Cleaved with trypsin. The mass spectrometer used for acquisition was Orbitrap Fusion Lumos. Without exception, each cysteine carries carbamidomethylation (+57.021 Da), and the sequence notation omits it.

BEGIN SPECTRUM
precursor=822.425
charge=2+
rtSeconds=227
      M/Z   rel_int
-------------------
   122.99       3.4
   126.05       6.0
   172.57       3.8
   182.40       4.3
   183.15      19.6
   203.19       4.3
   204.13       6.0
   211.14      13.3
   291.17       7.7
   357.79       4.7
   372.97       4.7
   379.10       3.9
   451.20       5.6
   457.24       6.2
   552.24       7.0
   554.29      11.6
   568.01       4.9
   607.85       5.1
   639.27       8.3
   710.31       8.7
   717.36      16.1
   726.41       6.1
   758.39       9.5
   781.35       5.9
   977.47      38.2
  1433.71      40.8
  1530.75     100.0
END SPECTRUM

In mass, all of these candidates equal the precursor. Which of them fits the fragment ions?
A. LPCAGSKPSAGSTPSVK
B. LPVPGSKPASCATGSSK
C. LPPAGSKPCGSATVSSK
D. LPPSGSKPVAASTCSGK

D fits best.

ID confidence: 0.99
Marked peaks:
a2 183.15
y2 204.13
b2 211.14
y3 291.17
y4 451.20
internal PSGSK 457.24
y5 552.24
internal PPSGSK 554.29
y6 639.27
y7 710.31
y15^2+ 717.36
y8 781.35
y10 977.47
y15 1433.71
y16 1530.75